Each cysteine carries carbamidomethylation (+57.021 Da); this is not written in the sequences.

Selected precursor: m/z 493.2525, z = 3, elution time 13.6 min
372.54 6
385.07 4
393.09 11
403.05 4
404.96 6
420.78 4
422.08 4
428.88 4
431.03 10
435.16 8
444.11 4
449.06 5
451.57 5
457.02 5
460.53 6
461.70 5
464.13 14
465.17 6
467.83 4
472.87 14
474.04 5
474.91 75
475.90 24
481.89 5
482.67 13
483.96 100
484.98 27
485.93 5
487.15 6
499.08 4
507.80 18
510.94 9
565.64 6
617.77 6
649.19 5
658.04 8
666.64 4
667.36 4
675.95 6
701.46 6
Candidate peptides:
  YGKDIHDKNYPK - fairly confident, 90%
Molecular formula: C67H100N18O20 | Monoisotopic mass: 1476.7361 Da | Intensity explained: 7% | Bond coverage: 1 of 11 | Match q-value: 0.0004 | Neutral mass: 1476.736 Da | Order not fixed by the main ion series: Y1-D4, I5-K12
Peak labels: y8^2 = 507.80; b4 = 464.13

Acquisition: The biological source of the sample is Chlamydomonas reinhardtii. Digestion protease: trypsin. The fragments were produced by CID. Expect fragment mass errors of up to 0.5 m/z.